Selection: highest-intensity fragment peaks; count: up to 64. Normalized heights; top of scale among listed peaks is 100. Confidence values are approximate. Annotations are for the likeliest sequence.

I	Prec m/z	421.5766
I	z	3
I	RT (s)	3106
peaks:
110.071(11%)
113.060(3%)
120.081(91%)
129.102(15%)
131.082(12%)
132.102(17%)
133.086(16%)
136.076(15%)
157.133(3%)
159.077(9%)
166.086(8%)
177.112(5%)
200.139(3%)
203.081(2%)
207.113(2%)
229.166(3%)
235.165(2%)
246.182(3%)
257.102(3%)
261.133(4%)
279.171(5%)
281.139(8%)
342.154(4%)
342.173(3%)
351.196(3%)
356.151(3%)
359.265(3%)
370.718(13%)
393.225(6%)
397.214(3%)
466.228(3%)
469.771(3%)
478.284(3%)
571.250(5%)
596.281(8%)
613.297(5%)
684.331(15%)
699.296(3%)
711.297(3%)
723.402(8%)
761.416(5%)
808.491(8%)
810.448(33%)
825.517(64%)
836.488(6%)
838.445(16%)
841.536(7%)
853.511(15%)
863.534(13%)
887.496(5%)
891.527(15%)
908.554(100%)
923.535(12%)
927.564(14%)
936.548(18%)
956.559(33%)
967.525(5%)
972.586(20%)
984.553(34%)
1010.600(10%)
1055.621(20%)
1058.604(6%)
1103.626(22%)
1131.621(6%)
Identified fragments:
ion	m/z
immonium F	120.081
y1	132.102
y2	279.171
b6^2	370.718
b6-17	723.402
a7	825.517
b7-17	836.488
b7	853.511
a8	956.559
b8-17	967.525
b8	984.553
a9	1103.626
b9	1131.621
Best match: RRQGKNLMFL (0.90)
Modifications: none; Monoisotopic mass: 1261.7077 Da; Error: +0.2 ppm; Intensity explained: 39%; Cleavages seen: 4 of 9; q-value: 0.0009

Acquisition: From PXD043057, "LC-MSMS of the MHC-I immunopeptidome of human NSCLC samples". Origin (species): Homo sapiens. Sample details: material: lung tumor tissue; clinical group: non-small cell lung carcinoma; extract: MHC class I immunoprecipitation (W6/32), eluted peptides. Protease digestion: not performed. These spectra were measured on orbitrap.